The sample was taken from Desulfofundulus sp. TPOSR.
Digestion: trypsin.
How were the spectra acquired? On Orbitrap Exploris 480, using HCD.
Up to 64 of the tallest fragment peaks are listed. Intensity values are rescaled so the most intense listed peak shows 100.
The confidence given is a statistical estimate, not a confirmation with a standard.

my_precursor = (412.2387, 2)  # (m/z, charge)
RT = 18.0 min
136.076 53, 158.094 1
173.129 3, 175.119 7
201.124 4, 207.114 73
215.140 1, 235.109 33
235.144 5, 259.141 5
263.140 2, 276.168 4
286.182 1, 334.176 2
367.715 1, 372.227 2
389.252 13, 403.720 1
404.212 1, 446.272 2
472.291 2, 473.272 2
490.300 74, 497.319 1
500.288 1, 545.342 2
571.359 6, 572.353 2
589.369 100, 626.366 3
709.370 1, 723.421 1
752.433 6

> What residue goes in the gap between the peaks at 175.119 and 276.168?
The difference is 101.049, which corresponds to threonine (T), residue mass 101.048.

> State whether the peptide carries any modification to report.
Modifications to report: none.

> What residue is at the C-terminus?
Arginine, R.

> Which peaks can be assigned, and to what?
136.076 immonium Y | 158.094 y1-NH3 | 173.129 internal VT-CO | 175.119 y1 | 201.124 internal VT | 207.114 a2 | 215.140 internal TL | 235.109 b2 | 235.144 internal YV-CO | 259.141 y2-NH3 | 263.140 internal YV | 276.168 y2 | 286.182 y5-H2O++ | 334.176 b3 | 367.715 y6-H2O++ | 372.227 y3-NH3 | 389.252 y3 | 472.291 y4-H2O | 473.272 y4-NH3 | 490.300 y4 | 571.359 y5-H2O | 589.369 y5 | 752.433 y6

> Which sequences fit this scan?
AYVTLTR
Posterior probability: 99%

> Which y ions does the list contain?
y1, y2, y3, y4, y5 and y6.

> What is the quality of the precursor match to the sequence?
The m/z calculates to 412.2373, so the error is +3.5 ppm.